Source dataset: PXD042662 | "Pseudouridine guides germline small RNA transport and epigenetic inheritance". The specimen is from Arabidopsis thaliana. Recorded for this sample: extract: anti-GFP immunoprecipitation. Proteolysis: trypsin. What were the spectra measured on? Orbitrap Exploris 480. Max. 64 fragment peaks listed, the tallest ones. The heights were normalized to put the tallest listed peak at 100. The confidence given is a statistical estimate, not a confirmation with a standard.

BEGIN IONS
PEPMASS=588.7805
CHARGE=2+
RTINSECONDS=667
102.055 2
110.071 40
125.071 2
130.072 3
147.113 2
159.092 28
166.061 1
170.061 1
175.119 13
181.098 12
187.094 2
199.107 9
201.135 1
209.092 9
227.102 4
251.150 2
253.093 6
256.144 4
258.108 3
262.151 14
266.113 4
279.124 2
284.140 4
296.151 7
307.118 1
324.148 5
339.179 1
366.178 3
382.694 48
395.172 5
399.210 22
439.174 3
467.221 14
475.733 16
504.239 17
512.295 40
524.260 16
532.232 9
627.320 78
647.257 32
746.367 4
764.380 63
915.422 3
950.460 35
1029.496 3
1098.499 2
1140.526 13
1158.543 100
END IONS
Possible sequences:
* EPWHDIHSR 0.99
PTMs: none
Chemical formula: C52H73N17O15
Calculated mass: 1175.5472 Da
Error: -0.6 ppm
Intensity explained: 76%
Bonds covered: 8 of 8
Neutral mass: 1175.546 Da
Peak annotations: 175.119 [y1], 262.151 [y2], 399.210 [y3], 512.295 [y4], 627.320 [y5], 764.380 [y6], 382.694 [y6^2], 950.460 [y7], 475.733 [y7^2], 524.260 [y8^2], 227.102 [b2], 746.367 [y6-H2O], 467.221 [y7-NH3^2], 1029.496 [y8-H2O], 209.092 [b2-H2O], 395.172 [b3-H2O], 532.232 [b4-H2O], 647.257 [b5-H2O], 102.055 [a1], 199.107 [a2], 251.150 [int. IH], 253.093 [int. HD], 256.144 [int. PW-CO], 284.140 [int. PW], 296.151 [int. WH-CO], 324.148 [int. WH], 366.178 [int. HDI], 439.174 [int. WHD], 110.071 [imm H], 159.092 [imm W]